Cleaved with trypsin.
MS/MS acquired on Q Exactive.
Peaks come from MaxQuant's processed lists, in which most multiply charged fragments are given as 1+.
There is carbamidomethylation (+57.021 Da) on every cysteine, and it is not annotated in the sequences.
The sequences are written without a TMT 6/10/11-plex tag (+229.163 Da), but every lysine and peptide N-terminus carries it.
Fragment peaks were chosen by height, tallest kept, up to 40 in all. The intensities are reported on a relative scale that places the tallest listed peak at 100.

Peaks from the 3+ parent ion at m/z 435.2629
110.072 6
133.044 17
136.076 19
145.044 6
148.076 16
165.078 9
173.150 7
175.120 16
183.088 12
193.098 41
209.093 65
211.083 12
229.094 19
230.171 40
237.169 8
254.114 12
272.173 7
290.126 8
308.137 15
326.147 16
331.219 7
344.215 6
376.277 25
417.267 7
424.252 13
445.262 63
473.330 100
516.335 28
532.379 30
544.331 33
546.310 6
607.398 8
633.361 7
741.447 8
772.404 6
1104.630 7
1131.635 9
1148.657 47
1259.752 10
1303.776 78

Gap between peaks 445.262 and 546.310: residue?
The interval measures 101.048 and matches threonine (T), residue mass 101.048.

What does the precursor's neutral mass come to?
1302.767 Da, i.e. (m/z − 1.00728) × 3.

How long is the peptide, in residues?
7 residues.

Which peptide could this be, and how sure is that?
{"NTTPEKR": 0.99}

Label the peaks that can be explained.
175.120 is y1; 230.171 is whole tag; 344.215 is b1; 417.267 is a2; 445.262 is b2; 532.379 is y2; 546.310 is b3; 741.447 is y4-NH3; 772.404 is b5; 1303.776 is prec

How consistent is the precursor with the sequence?
The calculated m/z comes out at 435.2627, for an error of +0.6 ppm.

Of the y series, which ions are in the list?
y1 and y2.

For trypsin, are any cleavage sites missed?
Yes; the enzyme missed 1, after K6.